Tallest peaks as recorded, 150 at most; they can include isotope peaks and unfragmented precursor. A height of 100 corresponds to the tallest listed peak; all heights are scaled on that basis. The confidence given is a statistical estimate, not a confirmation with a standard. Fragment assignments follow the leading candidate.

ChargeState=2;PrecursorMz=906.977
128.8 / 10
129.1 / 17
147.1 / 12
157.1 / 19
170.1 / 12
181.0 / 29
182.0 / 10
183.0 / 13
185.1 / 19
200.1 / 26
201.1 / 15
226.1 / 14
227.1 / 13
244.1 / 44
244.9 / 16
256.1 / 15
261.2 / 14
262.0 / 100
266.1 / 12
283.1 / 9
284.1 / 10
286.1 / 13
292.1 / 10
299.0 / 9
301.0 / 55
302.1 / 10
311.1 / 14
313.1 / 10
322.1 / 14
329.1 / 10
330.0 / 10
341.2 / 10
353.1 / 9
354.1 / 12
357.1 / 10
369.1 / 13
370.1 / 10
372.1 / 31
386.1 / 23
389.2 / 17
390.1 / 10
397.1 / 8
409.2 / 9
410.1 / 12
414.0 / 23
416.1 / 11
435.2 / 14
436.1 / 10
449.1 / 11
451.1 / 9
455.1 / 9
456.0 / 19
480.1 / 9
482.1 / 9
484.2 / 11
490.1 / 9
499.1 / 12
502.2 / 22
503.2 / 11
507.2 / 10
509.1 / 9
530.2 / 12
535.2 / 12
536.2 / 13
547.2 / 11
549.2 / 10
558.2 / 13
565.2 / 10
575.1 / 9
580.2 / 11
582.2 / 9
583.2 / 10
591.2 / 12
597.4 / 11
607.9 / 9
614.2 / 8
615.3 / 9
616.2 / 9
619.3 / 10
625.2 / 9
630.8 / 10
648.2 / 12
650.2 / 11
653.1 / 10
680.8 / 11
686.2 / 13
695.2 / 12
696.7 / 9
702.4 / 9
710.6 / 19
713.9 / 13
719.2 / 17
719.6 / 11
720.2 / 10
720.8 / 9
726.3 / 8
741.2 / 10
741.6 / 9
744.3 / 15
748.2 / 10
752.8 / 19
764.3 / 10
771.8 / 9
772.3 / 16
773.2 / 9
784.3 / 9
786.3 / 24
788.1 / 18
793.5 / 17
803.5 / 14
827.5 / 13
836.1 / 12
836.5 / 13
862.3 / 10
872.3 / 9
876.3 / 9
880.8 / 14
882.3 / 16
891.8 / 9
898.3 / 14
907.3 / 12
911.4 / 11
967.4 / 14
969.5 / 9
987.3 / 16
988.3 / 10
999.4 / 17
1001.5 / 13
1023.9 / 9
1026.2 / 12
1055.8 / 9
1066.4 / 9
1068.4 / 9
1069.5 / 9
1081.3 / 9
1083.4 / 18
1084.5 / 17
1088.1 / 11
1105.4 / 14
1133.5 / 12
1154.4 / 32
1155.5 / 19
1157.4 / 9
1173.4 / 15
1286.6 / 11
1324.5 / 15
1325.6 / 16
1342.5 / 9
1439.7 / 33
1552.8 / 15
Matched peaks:
y1: 147.1
y2-NH3: 244.1
y2: 261.2
b3-NH3: 284.1
b3: 301.0
y4-NH3: 372.1
a4: 386.1
y4: 389.2
b4-NH3: 397.1
b4: 414.0
y5-H2O: 484.2
a5: 499.1
y5: 502.2
y8: 872.3
y9: 987.3
y9 13C: 988.3
y11: 1173.4
y12: 1286.6
b15: 1552.8
First choice: ANDIILSVDNQQLGANK
How sure: 99%
Also possible: n/a
Elemental formula: C76H129N23O28
Calculated monoisotopic mass: 1811.9377 Da
Intensity explained: 17%
Protein: Zinc metalloprotease (Tery_3268, Q10ZE4)
Position in protein: 148-164
Neutral mass: 1811.939 Da
Order taken from the database: A1-D3, S7-V8, N10-Q12, G14-A15

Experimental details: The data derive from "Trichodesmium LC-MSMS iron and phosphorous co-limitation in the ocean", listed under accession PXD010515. Source organism: Trichodesmium erythraeum IMS101. Experimental condition: strain: IMS101. Protease: trypsin. Instrument | Orbitrap Fusion. The fragment scans are low resolution (about ±0.5 m/z).